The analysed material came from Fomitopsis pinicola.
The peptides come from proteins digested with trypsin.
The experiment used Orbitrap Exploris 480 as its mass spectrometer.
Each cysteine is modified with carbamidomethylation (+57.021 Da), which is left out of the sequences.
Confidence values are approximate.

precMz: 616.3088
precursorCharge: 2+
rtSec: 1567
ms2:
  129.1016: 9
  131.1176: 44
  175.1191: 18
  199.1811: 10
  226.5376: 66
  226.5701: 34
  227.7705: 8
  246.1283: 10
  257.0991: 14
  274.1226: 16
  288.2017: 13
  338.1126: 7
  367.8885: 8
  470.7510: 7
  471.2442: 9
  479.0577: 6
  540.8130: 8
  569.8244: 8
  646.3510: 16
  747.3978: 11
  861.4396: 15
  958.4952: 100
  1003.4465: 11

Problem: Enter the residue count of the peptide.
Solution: It has 11 residues.

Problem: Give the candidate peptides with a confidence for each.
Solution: LCPNTTGAELR (prob. 99%)

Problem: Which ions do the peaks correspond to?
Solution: y9 958.4952, y1 175.1191, y6 646.3510, b2 274.1226, y8 861.4396, y2 288.2017, y7 747.3978, a2 246.1283, y9-NH3 2+ 471.2442, y9-H2O 2+ 470.7510

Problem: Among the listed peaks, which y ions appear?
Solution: y1, y2, y6, y7, y8 and y9.

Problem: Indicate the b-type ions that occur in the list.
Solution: b2.

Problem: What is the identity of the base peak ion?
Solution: The peak at m/z 958.4952 is assigned to y9, which represents the last 9 residues (PNTTGAELR), charge 1+.

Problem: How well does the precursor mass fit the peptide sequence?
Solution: Error in ppm: +0.3 (calculated m/z 616.3086).